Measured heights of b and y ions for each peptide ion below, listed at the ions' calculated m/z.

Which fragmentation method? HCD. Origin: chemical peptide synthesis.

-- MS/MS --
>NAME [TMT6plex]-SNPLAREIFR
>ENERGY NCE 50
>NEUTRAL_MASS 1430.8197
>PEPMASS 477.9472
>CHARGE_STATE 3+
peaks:
175.119(5097) [y1]  317.202(3200) [b1]  322.187(700) [y2]
431.245(9999) [b2]  434.764(600) [b6^2]  435.271(900) [y3]
499.285(100) [b7^2]  501.298(200) [y8^2]  528.298(400) [b3]
564.314(700) [y4]  641.382(400) [b4]  712.419(300) [b5]

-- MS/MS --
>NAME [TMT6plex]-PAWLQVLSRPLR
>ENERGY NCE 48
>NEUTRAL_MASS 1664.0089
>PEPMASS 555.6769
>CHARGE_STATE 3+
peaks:
175.119(6601) [y1]  271.182(800) [y4^2]  288.203(300) [y2]
314.698(300) [y5^2]  327.223(400) [b1]  385.256(3899) [y3]
398.260(9999) [b2]  420.774(200) [y7^2]  484.804(200) [y8^2]
541.357(600) [y4]  584.339(8197) [b3]  628.389(400) [y5]
634.385(400) [y10^2]  640.887(100) [b9^2]  669.904(300) [y11^2]
697.423(3100) [b4]  741.473(400) [y6]  745.956(100) [b11^2]
825.482(1600) [b5]  840.541(400) [y7]  924.550(200) [b6]
968.600(300) [y8]  1081.684(300) [y9]  1338.800(100) [y11]

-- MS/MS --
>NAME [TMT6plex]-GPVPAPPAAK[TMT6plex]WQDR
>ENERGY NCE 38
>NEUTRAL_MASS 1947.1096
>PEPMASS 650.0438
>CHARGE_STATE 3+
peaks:
175.119(5898) [y1]  287.192(4099) [b1]  290.146(400) [y2]
384.244(900) [b2]  418.204(300) [y3]  481.274(200) [y5^2]
483.313(9999) [b3]  516.793(300) [y6^2]  552.312(100) [y7^2]
580.366(500) [b4]  600.838(1000) [y8^2]  604.284(600) [y4]
649.364(5898) [y9^2]  651.403(7997) [b5]  672.924(500) [b10^2]
684.883(400) [y10^2]  733.409(1700) [y11^2]  831.470(200) [y13^2]
887.506(700) [b13^2]  961.542(200) [y5]  1032.579(300) [y6]
1103.616(300) [y7]  1200.669(1200) [y8]  1297.721(800) [y9]
1368.759(100) [y10]  1465.811(600) [y11]

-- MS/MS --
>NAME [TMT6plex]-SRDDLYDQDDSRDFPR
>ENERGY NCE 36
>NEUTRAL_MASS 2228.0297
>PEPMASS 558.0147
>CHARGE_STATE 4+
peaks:
175.119(1400) [y1]  237.155(100) [b2^2]  272.172(1000) [y2]
294.669(1600) [b3^2]  352.182(5297) [b4^2]  389.204(9999) [y6^2]
408.724(700) [b5^2]  419.240(2099) [y3]  446.717(1800) [y7^2]
490.256(1000) [b6^2]  534.267(700) [y4]  547.769(4199) [b7^2]
568.260(1700) [y9^2]  604.273(1200) [b13^3]  611.799(200) [b8^2]
625.773(1300) [y10^2]  669.312(1800) [b9^2]  707.305(700) [y11^2]
726.826(5000) [b10^2]  763.847(1500) [y12^2]  821.361(300) [y13^2]

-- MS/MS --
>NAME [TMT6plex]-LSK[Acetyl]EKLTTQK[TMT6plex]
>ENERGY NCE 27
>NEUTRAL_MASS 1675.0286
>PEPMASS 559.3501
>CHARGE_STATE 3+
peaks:
252.671(200) [y2^2]  303.195(400) [y3^2]  353.718(300) [y4^2]
376.276(3000) [y1]  410.260(300) [y5^2]  429.268(6699) [b5^2]
485.810(3798) [b6^2]  504.334(4699) [y2]  536.334(3701) [b7^2]
586.858(900) [b8^2]  600.392(500) [b3]  605.382(9999) [y3]
650.887(300) [b9^2]  706.430(6601) [y4]  819.514(1700) [y5]
857.529(500) [b5]  970.613(400) [b6]  1071.661(100) [b7]

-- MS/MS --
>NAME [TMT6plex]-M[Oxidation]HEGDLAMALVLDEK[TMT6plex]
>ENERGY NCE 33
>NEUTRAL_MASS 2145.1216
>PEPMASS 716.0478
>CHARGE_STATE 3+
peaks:
376.276(1200) [y1]  408.181(2900) [b5^2]  464.723(3501) [b6^2]
500.242(9999) [b7^2]  505.318(2400) [y2]  514.265(200) [b2]
565.762(4199) [b8^2]  601.281(5297) [b9^2]  620.345(3300) [y3]
657.823(400) [b10^2]  733.429(3798) [y4]  815.356(300) [b5]
832.498(1700) [y5]  928.440(200) [b6]  945.582(600) [y6]
999.477(600) [b7]  1016.619(400) [y7]  1130.517(200) [b8]
1147.659(200) [y8]  1201.554(300) [b9]  1314.638(100) [b10]

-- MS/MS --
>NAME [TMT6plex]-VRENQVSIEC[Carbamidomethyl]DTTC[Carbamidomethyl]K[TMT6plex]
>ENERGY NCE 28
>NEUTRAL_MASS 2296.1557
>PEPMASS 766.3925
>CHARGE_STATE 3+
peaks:
243.174(500) [b2^2]  268.657(400) [y2^2]  307.695(500) [b3^2]
319.181(400) [y3^2]  329.239(700) [b1]  364.716(1700) [b4^2]
376.276(5698) [y1]  428.746(4899) [b5^2]  478.280(3501) [b6^2]
485.340(400) [b2]  507.233(100) [y6^2]  521.796(9999) [b7^2]
536.306(8300) [y2]  578.338(2600) [b8^2]  614.382(400) [b3]
637.354(6298) [y3]  642.859(5097) [b9^2]  722.874(1000) [b10^2]
728.425(1000) [b4]  738.402(6601) [y4]  780.388(4899) [b11^2]
830.912(700) [b12^2]  853.429(4299) [y5]  856.484(1899) [b5]
881.436(300) [b13^2]  955.552(1300) [b6]  1013.459(4499) [y6]
1042.584(2700) [b7]  1142.502(3200) [y7]  1155.668(1000) [b8]
1255.586(700) [y8]  1284.711(1300) [b9]  1342.618(1200) [y9]
1441.686(200) [y10]  1559.769(700) [b11]

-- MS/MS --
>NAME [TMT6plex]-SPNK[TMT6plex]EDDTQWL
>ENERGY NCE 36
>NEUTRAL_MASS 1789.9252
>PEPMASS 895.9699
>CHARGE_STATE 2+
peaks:
132.102(100) [y1]  317.202(5497) [b1]  318.181(500) [y2]
507.803(1200) [b5^2]  528.298(400) [b3]  565.316(5698) [b6^2]
622.830(9999) [b7^2]  632.325(100) [y8^2]  673.354(2500) [b8^2]
737.383(6201) [b9^2]  737.872(6098) [y10^2]  830.423(900) [b10^2]
885.556(200) [b4]  1014.598(200) [b5]  1244.652(700) [b7]
1263.642(100) [y8]  1345.700(400) [b8]  1473.759(300) [b9]
1474.738(900) [y10]

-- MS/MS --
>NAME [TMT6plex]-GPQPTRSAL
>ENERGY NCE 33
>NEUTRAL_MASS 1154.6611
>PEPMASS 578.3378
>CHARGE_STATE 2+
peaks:
132.102(600) [y1]  203.139(1000) [y2]  287.192(4599) [b1]
290.171(500) [y3]  433.756(6298) [b6^2]  435.246(300) [y8^2]
446.272(500) [y4]  477.272(2900) [b7^2]  512.303(9999) [b3]
512.790(4299) [b8^2]  547.320(500) [y5]  644.373(3401) [y6]
710.403(1500) [b5]  869.484(3798) [y8]